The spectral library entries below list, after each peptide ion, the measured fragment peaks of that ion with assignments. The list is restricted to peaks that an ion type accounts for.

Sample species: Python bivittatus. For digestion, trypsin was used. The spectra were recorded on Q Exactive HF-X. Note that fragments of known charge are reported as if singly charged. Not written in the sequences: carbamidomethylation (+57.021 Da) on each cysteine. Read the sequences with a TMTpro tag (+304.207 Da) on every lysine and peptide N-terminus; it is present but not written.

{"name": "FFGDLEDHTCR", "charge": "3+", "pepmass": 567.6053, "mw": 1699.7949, "x": [110.072, 120.081, 175.119, 253.093, 305.214, 320.124, 335.148, 424.288, 436.197, 452.283, 555.246, 573.256, 599.352, 656.373, 671.255, 688.283, 771.400, 799.315, 817.326, 884.483, 930.409, 1045.437, 1102.458, 1128.553], "ab": [45, 52, 18, 9, 11, 8, 13, 12, 33, 61, 15, 78, 17, 20, 5, 45, 100, 13, 29, 5, 12, 6, 16, 9], "label": ["imm H", "imm F", "y1", "internal DH", "cleaved tag", "internal FGD", "y2", "a1", "y3", "b1", "y4-H2O", "y4", "b2", "b3", "y5-NH3", "y5", "b4", "y6-H2O", "y6", "b5", "y7", "y8", "y9", "b7"]}
Probability: 99%

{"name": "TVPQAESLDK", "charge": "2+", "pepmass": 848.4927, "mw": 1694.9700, "x": [226.119, 297.156, 305.215, 378.267, 406.262, 426.199, 451.320, 477.336, 487.320, 505.331, 566.347, 679.432, 730.443, 766.464, 801.480, 895.507, 930.523, 966.544, 1017.558, 1173.644, 1191.655, 1245.665, 1290.724, 1695.979], "ab": [5, 3, 12, 4, 58, 4, 42, 16, 15, 69, 16, 7, 9, 18, 7, 9, 10, 14, 4, 4, 71, 12, 8, 100], "label": ["internal PQ", "internal PQA", "cleaved tag", "a1", "b1", "internal PQAE", "y1", "a2", "b2-H2O", "b2", "y2", "y3", "b4", "y4", "b5", "y5", "b6", "y6", "b7", "y8-H2O", "y8", "b9", "y9", "precursor"]}
Probability: 99%

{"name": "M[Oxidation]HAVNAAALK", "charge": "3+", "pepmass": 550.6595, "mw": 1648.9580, "x": [110.072, 186.087, 214.119, 257.124, 285.155, 305.214, 451.320, 452.250, 525.310, 561.313, 564.404, 589.308, 596.347, 632.351, 635.442, 660.345, 695.415, 706.479, 731.419, 759.414, 777.516, 809.459, 845.462, 873.457, 880.496, 891.559, 944.494, 951.533, 1015.531], "ab": [24, 4, 4, 4, 5, 9, 42, 18, 30, 58, 26, 100, 23, 16, 25, 63, 8, 14, 10, 17, 6, 20, 5, 35, 19, 6, 29, 4, 6], "label": ["imm H", "internal NA", "internal VN", "internal NAA", "internal AVN", "cleaved tag", "y1", "b1", "b2-CH4SO", "a2", "y2", "b2", "b3-CH4SO", "a3", "y3", "b3", "b4-CH4SO", "y4", "a4", "b4", "y5", "b5-CH4SO", "a5", "b5", "b6-CH4SO", "y6", "b6", "b7-CH4SO", "b7"]}
Probability: 99%

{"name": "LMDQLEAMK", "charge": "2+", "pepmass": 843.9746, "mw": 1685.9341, "x": [305.214, 390.303, 418.298, 451.320, 549.339, 582.360, 653.397, 664.366, 764.431, 782.440, 792.425, 877.514, 895.525, 905.508, 1006.555, 1023.584, 1034.551, 1105.588, 1138.610, 1236.627, 1269.649, 1686.938], "ab": [34, 18, 49, 58, 13, 22, 27, 43, 6, 21, 27, 5, 11, 22, 11, 14, 34, 30, 8, 12, 9, 100], "label": ["cleaved tag", "a1", "b1", "y1", "b2", "y2", "y3", "b3", "y4-H2O", "y4", "b4", "y5-H2O", "y5", "b5", "y6-NH3", "y6", "b6", "b7", "y7", "b8", "y8", "precursor"]}
Probability: 99%

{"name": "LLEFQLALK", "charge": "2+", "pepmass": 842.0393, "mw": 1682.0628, "x": [120.081, 305.214, 390.304, 418.299, 451.320, 531.383, 564.404, 632.430, 635.441, 660.426, 748.525, 779.498, 807.493, 876.583, 877.587, 935.552, 1023.654, 1048.637, 1152.695], "ab": [14, 31, 15, 45, 100, 23, 45, 4, 24, 33, 16, 4, 8, 5, 5, 12, 17, 24, 8], "label": ["imm F", "cleaved tag", "a1", "b1", "y1", "b2", "y2", "a3", "y3", "b3", "y4", "a4", "b4", "y5", "y5 iso1", "b5", "y6", "b6", "y7"]}
Probability: 99%